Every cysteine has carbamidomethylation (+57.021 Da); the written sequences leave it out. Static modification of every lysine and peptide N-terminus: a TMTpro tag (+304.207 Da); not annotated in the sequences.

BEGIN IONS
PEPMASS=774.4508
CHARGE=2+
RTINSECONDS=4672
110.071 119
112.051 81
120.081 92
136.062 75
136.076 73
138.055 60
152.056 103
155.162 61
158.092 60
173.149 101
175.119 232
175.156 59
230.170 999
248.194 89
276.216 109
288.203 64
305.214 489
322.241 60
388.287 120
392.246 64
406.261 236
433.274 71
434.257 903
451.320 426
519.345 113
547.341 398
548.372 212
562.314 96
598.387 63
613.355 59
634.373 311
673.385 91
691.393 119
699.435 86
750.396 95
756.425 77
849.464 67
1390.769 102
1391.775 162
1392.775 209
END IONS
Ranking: {"SQETVTFK": 0.90}
Formula: C57[13C]14H116N12[15N]4O21
Calculated monoisotopic mass: 1546.8852 Da
Mass error: +1.2 ppm
Matched intensity: 20%
Taxon: Homo sapiens
Fragment annotation: 305.214 is intact tag, 451.320 is y1, 750.396 is b4, 120.081 is immonium F, 699.435 is y3, 849.464 is b5, 392.246 is b1, 598.387 is y2

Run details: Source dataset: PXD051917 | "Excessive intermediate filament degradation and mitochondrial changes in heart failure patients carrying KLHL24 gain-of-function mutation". organism=Homo sapiens. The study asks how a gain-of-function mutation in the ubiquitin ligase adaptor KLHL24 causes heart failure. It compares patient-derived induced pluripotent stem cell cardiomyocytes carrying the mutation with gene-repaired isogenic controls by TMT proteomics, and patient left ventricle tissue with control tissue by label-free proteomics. Enzymatic digestion was performed using trypsin. The peptide ions were fragmented by HCD; the mass spectrometer was Orbitrap Exploris 480.